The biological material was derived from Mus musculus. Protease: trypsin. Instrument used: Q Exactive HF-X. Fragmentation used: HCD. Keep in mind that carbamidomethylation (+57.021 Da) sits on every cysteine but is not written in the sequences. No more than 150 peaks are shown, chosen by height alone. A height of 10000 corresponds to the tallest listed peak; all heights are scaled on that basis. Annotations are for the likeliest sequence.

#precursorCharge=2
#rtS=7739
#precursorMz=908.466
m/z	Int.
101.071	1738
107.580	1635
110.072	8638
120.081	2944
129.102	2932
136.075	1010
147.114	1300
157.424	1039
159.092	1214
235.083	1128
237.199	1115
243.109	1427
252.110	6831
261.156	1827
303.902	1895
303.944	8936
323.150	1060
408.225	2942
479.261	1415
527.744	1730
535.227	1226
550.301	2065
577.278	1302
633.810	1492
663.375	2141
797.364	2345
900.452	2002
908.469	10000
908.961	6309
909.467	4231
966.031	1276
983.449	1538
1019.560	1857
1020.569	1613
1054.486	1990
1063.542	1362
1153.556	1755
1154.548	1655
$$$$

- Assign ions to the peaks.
  110.072  H immonium
120.081  F immonium
129.102  y1-H2O
147.114  y1
159.092  W immonium
235.083  b2-NH3
252.110  b2
261.156  y2
323.150  b3
408.225  y3
479.261  y4
527.744  b9(2+)
535.227  b5-H2O
550.301  y5
577.278  b10(2+)
633.810  b11(2+)
663.375  y6
797.364  b7
908.469  precursor(2+)
983.449  b8
1019.560  y9
1020.569  y9 iso1
1054.486  b9
1153.556  b10

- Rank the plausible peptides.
  HNATEMIWAVLAAFNK (confidence 0.99)

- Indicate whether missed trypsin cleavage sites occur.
  None were missed.

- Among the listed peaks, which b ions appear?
  b2, b3, b7, b8, b9, b10 and b11.

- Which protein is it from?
  Golgi phosphoprotein 3-like (Golph3l, Q8R088), residues 269 to 284.

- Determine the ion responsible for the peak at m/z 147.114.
  The peak at m/z 147.114 comes from y1, that is, the last residue (K), charge 1+.